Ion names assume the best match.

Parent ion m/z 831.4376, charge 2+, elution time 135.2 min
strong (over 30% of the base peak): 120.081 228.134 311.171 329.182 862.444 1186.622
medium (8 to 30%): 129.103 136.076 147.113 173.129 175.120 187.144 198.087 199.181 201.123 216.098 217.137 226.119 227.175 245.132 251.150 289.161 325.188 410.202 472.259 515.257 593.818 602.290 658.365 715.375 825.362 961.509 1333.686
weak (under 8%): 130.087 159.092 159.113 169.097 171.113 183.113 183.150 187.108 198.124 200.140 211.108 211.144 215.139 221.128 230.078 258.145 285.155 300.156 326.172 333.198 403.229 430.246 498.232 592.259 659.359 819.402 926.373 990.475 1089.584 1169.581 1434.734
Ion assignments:
y1 +R: 175.120
y2 +N: 289.161
y4 +PE: 515.257
y5 +S: 602.290
y6 +I: 715.375
y7 +F: 862.444
y8 +V: 961.509
y10 +PQ: 1186.622
y10(2+): 593.818
y11 +F: 1333.686
y12 +T: 1434.734
b2 +IN: 228.134
b3 +T: 329.182
y4-NH3: 498.232
y8-H2O(2+): 472.259
b2-NH3: 211.108
b3-H2O: 311.171
a2: 200.140
internal IS-CO: 173.129
internal IS-H2O: 183.113
internal NT-H2O: 198.087
internal PQ-CO: 198.124
internal IS: 201.123
internal NT: 216.098
internal PQ: 226.119
internal PQV: 325.188
Imm-F: 120.081
Proposed sequence: INTFPQVFISPENR (confidence 99%)
PTMs: none; Chemical formula: C76H116N20O22; Precursor error: +2.0 ppm; Share of listed intensity explained: 66%; Cleavages seen: 10 of 13; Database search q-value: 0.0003; Protein's organism: Caenorhabditis elegans

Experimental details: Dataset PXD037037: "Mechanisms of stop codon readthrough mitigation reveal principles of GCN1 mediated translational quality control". The study's record names Caenorhabditis elegans and Homo sapiens. enzyme=trypsin. Acquired on Q Exactive HF with HCD.